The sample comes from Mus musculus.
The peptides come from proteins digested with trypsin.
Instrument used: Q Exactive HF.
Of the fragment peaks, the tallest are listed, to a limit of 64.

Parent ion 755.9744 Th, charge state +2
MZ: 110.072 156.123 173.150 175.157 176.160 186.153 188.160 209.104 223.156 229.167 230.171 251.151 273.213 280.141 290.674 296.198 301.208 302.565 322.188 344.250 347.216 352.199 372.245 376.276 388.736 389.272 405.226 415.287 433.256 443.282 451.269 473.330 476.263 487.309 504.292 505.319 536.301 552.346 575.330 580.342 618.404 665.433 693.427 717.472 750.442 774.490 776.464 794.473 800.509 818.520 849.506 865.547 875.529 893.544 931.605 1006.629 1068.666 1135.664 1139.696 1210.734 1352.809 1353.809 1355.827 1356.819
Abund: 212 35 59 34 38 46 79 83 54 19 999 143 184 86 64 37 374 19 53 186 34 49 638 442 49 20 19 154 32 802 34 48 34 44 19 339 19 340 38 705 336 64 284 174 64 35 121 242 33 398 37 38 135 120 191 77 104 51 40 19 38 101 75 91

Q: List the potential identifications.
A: [TMT6plex]-AAAHLTVIEK[TMT6plex] - confident, 99%

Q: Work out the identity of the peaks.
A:
110.072  immonium H
209.104  internal-AH
223.156  internal-HL-CO
230.171  cleaved tag
251.151  internal-HL
273.213  a1
280.141  internal-AAH
301.208  b1
322.188  internal-AHL
344.250  a2
347.216  b5²⁺
352.199  internal-HLT
372.245  b2
376.276  y1
388.736  b6-H2O²⁺
415.287  a3
443.282  b3
451.269  internal-HLTV
487.309  y2-H2O
505.319  y2
552.346  a4
580.342  b4
618.404  y3
665.433  a5
693.427  b5
717.472  y4
776.464  b6-H2O
794.473  b6
800.509  y5-H2O
818.520  y5
865.547  a7
875.529  b7-H2O
893.544  b7
931.605  y6
1006.629  b8
1068.666  y7
1135.664  b9
1139.696  y8
1210.734  y9

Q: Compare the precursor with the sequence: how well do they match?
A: The calculated m/z is 755.9715, so the error is +3.8 ppm.

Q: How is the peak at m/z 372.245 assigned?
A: The ion at m/z 372.245 is b2, corresponding to the first 2 residues (AA), charge 1+.